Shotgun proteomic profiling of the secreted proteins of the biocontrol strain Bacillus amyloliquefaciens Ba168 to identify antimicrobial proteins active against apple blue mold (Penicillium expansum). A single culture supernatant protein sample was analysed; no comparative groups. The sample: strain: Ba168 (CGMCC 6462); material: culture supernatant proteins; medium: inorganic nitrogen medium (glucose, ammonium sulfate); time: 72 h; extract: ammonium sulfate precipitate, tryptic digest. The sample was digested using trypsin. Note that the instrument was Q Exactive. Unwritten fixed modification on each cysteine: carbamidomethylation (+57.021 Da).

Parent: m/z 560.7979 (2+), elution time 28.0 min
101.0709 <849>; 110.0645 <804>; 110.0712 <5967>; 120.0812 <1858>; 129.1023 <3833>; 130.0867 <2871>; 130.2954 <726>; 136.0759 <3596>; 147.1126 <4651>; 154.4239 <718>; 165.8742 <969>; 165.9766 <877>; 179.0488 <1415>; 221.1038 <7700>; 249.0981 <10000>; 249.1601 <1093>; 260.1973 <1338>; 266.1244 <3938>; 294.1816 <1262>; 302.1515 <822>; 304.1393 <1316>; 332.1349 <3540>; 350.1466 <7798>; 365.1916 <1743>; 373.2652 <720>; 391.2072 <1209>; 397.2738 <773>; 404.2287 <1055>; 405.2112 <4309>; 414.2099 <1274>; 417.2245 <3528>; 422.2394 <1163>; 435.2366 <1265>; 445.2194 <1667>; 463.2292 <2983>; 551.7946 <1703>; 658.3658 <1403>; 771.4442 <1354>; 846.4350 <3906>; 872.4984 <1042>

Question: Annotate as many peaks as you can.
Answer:
* 147.1126 = y(1)
* 294.1816 = y(2)
* 422.2394 = y(3)
* 658.3658 = y(5)
* 771.4442 = y(6)
* 872.4984 = y(7)
* 249.0981 = b(2)
* 350.1466 = b(3)
* 463.2292 = b(4)
* 414.2099 = b(7)²⁺
* 129.1023 = y(1)-H2O
* 130.0867 = y(1)-NH3
* 404.2287 = y(3)-H2O
* 405.2112 = y(3)-NH3
* 332.1349 = b(3)-H2O
* 445.2194 = b(4)-H2O
* 221.1038 = a(2)
* 435.2366 = a(4)
* 551.7946 = p-H2O²⁺
* 266.1244 = int. HQ
* 365.1916 = int. VHQ
* 101.0709 = imm(Q)
* 110.0712 = imm(H)
* 120.0812 = imm(F)

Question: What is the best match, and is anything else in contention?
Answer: (pyro)-QHTIVHQFK
Assignment confidence: 0.99

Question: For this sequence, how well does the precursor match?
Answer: Theoretical m/z = 560.7985, thus error = -1.1 ppm.

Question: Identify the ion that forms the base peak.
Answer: The identity of the m/z 249.0981 peak is b(2): the first 2 residues (QH), charge 1+.

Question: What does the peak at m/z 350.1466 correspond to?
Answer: The signal at m/z 350.1466 corresponds to b(3), namely the first 3 residues (QHT), charge 1+.